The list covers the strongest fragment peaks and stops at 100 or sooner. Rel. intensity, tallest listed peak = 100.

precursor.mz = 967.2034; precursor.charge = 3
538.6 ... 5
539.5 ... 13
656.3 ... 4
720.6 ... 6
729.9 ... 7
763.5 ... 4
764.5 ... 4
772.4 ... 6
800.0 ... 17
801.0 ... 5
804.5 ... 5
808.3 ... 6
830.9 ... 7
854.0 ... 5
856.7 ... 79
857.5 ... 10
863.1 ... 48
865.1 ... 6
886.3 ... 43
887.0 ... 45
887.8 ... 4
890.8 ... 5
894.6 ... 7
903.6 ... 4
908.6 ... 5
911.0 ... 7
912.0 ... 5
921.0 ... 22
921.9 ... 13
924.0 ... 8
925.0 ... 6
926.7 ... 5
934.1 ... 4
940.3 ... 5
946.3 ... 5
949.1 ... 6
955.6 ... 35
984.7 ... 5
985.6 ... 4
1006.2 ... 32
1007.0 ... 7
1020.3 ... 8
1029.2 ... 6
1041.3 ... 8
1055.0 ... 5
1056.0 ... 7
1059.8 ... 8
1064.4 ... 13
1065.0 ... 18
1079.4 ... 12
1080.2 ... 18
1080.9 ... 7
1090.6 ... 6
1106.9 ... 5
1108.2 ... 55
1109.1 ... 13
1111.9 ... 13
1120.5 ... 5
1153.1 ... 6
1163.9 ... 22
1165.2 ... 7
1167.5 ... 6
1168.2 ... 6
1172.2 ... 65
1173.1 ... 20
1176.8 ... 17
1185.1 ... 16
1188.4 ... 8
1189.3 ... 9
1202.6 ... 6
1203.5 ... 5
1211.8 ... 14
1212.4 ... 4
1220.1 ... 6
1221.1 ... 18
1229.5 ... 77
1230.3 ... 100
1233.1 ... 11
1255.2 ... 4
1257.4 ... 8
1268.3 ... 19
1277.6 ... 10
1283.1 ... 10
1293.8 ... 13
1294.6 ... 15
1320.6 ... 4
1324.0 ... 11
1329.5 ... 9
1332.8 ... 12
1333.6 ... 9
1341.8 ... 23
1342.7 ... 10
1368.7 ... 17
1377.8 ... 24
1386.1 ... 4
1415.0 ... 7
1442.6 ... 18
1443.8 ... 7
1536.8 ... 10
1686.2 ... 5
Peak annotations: y7 = 772.4, y14 = 1442.6, y15(2+) +R = 800.0, y16(2+) +I = 856.7, y17(2+) +E = 921.0, y19(2+) +GI = 1006.2, y21(2+) +GF = 1108.2, y22(2+) +Q = 1172.2, y23(2+) +D = 1229.5, y24(2+) +K = 1293.8, y25(2+) +A = 1329.5, y25(3+) = 887.0, b9 = 946.3, b11 +IE = 1188.4, b19(2+) = 1029.2, b20(2+) +A = 1065.0, b22(2+) +LQ = 1185.1, b24(2+) +AL = 1277.6, b25(2+) +E = 1341.8, b14-H2O = 1536.8, b23-H2O(2+) = 1211.8, b24-H2O(2+) = 1268.3, b25-H2O(2+) = 1332.8, b16(2+) or y24(3+) = 863.1, b26-NH3(2+) or b26-H2O(2+) = 1368.7
Sequences that fit: {"EIAKDQGFGIEIRPLGFNAALQALEAK": 0.99}
Modifications: none; Formula: C131H211N35O39; Monoisotopic mass: 2898.5603 Da; Precursor mass error: +9.7 ppm; Share of listed intensity explained: 46%; Bonds covered: 16 of 26; Species: Trichococcus patagoniensis; Measured neutral mass: 2898.588 Da; Order not fixed by the main ion series: E1-I2, G7-F8, P14-A19, L21-Q22, A23-L24, A26-K27

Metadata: Sample source (organism): Trichococcus patagoniensis. Conditions of this sample: strain: DSM 18806T; material: cells; treatment: growth at 0 °C; extract: French press lysate, in-gel tryptic digest; fraction: gel slice b. The peptides result from digestion with trypsin. Run on LTQ Orbitrap, fragmented with CID. Expect fragment mass errors of up to 0.5 m/z.